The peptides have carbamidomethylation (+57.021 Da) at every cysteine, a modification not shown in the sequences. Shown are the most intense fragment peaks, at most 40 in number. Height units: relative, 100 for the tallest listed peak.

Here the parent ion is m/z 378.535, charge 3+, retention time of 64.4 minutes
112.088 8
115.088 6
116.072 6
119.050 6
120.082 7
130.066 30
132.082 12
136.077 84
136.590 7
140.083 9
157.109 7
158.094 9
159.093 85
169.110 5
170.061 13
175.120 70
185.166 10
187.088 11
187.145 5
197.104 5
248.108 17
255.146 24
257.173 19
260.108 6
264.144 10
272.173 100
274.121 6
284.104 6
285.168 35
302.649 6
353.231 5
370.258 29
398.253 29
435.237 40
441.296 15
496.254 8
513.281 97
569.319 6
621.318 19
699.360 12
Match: RGALDWYPR
Match probability: 99%
Theoretical neutral mass: 1132.5778 Da
Intensity explained: 79%
Bond coverage: 6 of 8
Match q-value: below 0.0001
Source protein: Ketol-acid reductoisomerase, mitochondrial (ILV5, A0A1D8PPG7)
Protein's organism: Candida albicans
Assignments: immonium R-NH3 112.09, immonium Y 136.08, y2(2+) 136.59, y1-H2O 157.11, y1-NH3 158.09, immonium W 159.09, y1 175.12, b2-NH3 197.10, y2-NH3 255.15, a3 257.17, y2 272.17, b3 285.17, y4-NH3(2+) 302.65, a4 370.26, b4 398.25, y3 435.24, b5-NH3 496.25, b5 513.28, y4 621.32, b6 699.36

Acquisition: The sample comes from Candida albicans. Sample details: material: isolated mitochondria; extract: FASP trypsin digest. The protease here was trypsin. Instrument: LTQ Orbitrap Elite (fragmentation by HCD).